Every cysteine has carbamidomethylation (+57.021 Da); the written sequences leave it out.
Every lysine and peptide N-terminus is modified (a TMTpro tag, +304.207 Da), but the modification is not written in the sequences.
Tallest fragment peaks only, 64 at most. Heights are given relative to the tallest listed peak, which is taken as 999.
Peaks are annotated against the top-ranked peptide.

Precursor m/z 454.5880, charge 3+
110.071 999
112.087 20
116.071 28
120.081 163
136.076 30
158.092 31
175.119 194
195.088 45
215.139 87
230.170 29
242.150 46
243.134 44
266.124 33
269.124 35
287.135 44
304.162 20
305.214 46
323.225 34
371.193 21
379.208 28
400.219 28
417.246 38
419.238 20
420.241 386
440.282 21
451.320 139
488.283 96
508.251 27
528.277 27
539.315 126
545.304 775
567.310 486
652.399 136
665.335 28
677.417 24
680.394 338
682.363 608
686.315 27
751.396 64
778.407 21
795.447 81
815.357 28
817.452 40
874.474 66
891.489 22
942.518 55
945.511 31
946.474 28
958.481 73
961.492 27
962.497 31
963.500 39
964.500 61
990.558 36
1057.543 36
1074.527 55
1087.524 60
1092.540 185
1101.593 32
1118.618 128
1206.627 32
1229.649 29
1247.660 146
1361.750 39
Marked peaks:
ion	m/z
y1 +R	175.119
y2 +E	304.162
y3 +L	417.246
y4 +A	488.283
y5 +G	545.304
y6 +H	682.363
y7 +L	795.447
y8 +F	942.518
b1 +D	420.241
b2 +F	567.310
b3 +L	680.394
b4 +H	817.452
b5 +G	874.474
b6 +A	945.511
y1-NH3	158.092
y2-NH3	287.135
y3-NH3	400.219
y5-NH3	528.277
y6-NH3	665.335
a2	539.315
a3	652.399
p	1361.750
internal HG	195.088
internal LE-CO	215.139
internal GAL	242.150
internal LE	243.134
internal HGA	266.124
internal GALE	371.193
internal LHGA	379.208
Imm-H	110.071
Imm-R-NH3	112.087
Imm-F	120.081
whole tag	305.214
Ranking:
1. DFLHGALER (99%)
Modified residues: only the fixed ones
Monoisotopic mass: 1360.7424 Da
Precursor mass error: -0.2 ppm
From protein: Protein unc-13 homolog A (Unc13a, Q62768)
Neutral mass: 1360.742 Da

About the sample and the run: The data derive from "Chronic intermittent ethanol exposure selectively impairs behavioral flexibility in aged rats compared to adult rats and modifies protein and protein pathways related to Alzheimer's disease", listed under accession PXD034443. The sample under study is from Rattus norvegicus. The digesting enzyme was trypsin. MS instrument: Q Exactive HF.